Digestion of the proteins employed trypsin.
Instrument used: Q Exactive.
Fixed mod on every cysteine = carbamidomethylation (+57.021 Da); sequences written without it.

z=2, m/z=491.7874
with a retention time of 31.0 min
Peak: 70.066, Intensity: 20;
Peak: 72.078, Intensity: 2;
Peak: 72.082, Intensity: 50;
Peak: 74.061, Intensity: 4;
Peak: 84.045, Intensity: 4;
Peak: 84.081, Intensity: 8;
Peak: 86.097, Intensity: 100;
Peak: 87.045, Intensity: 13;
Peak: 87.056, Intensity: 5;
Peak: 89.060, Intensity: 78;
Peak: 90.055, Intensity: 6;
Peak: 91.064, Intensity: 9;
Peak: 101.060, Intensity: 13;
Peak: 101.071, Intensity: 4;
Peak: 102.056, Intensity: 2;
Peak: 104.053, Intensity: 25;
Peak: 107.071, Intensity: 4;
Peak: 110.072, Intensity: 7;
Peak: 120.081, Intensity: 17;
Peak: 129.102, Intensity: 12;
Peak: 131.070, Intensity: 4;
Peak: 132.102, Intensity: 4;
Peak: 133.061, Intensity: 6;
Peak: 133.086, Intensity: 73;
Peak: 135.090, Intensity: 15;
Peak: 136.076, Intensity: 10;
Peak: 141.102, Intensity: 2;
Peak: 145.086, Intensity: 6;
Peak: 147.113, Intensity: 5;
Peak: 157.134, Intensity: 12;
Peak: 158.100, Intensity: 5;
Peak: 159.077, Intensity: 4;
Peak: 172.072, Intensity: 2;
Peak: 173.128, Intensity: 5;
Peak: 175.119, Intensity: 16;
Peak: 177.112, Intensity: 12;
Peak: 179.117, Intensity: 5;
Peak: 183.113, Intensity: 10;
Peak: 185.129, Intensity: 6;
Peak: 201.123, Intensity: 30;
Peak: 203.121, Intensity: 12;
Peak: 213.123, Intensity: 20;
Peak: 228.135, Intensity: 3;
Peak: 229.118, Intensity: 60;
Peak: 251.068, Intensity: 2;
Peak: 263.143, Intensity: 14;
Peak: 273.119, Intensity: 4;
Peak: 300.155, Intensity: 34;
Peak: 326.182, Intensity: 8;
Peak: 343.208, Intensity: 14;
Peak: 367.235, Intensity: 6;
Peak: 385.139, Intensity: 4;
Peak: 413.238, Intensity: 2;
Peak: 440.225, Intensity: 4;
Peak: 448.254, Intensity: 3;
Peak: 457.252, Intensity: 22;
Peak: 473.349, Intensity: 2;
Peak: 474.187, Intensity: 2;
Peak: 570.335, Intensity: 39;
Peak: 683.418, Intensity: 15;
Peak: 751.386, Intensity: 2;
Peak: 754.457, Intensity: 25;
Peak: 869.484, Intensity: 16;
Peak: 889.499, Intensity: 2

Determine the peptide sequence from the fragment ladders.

The 2+ precursor at m/z 491.7874 corresponds to a neutral mass of 981.560 Da.

y fragments, read from the C-terminus, starting with one water and one proton (19.018):
y1 175.119: +156.101 = R
y3 343.208: +168.089 = a gap (could be A + P, in either order)
y4 457.252: +114.044 = N
y5 570.335: +113.083 = L/I
y6 683.418: +113.083 = L/I
y7 754.457: +71.039 = A
y8 869.484: +115.027 = D
What is left from the last y ion to MH+: 113.08 = L/I

Starting from a proton (1.007), the b series reads from the N-terminus:
b2 229.118: +228.111 = a gap (could be D + L/I, or E + V, or M + P, in either order)
b3 300.155: +71.037 = A
b4 413.238: +113.083 = L/I

What the steps support is LDALLN(168.089 Da)R; they leave the rest open. I and L are not distinguished.

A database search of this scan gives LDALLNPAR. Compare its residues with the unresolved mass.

PA weighs 168.090, for the gap of 168.089.
Whole peptide: calculated 981.561 Da, measured 981.560.

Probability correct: 99%
Fragment matches: Imm-P = 70.066, Imm-L/I = 86.097, Imm-N = 87.056, int(AL-CO) = 157.134, y1 = 175.119, int(AL) = 185.129, a2 = 201.123, int(LN) = 228.135, b2 = 229.118, b3 = 300.155, y3-NH3 = 326.182, y3 = 343.208, b4 = 413.238, y4-NH3 = 440.225, y4 = 457.252, y5 = 570.335, y6 = 683.418, y7 = 754.457, y8 = 869.484